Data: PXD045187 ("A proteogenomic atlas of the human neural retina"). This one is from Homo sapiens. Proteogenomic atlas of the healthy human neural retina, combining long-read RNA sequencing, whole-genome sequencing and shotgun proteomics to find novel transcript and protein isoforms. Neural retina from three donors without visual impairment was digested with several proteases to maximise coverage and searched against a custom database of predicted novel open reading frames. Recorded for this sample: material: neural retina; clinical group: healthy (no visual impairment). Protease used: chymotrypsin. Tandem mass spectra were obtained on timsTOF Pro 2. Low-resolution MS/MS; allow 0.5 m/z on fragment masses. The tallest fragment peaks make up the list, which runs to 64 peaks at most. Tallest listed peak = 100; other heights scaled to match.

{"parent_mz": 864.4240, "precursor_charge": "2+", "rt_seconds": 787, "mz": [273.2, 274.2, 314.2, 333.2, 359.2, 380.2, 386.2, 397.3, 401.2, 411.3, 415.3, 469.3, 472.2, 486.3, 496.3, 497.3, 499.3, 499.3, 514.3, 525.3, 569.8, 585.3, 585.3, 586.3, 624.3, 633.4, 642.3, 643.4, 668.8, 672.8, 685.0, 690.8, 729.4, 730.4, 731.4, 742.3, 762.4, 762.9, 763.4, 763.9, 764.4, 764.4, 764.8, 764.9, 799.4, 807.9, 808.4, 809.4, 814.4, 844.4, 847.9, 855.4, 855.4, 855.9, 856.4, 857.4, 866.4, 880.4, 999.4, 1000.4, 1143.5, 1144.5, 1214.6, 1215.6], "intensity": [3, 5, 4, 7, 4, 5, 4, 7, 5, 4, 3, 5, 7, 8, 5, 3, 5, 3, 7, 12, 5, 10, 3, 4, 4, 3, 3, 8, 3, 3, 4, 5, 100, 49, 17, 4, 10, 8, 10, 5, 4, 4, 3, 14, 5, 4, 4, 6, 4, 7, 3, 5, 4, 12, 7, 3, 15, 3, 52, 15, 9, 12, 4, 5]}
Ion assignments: y2 +KW (333.2), y6 (729.4), y7 +D (844.4), y12 (1143.5), y13 +A (1214.6), y14++ +A (643.4), y19++ (807.9), b5 (386.2), b7 +GA (514.3), b8 +A (585.3), b9 +G (642.3), b14 (999.4), b19++ (762.4), b7-H2O (496.3), b9-H2O (624.3), b13-H2O (866.4), a6 (415.3), a7 (486.3), p-H2O++ (855.4), y6 isotope (730.4), b14 isotope (1000.4)
Plausible peptides: {"LSGGAGAAGGGGADPGNKKW": "99%"}
Chemical formula: C73H114N24O25 | Theoretical neutral mass: 1726.8387 Da | Matched intensity: 58% | Bond coverage: 10 of 19 | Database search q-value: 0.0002 | Protein match: Transcriptional repressor protein YY1 (YY1, P25490) | Species: Homo sapiens | Measured neutral mass: 1726.833 Da | Residues the ladder does not order: S2-A5, G10-A13, P15-K18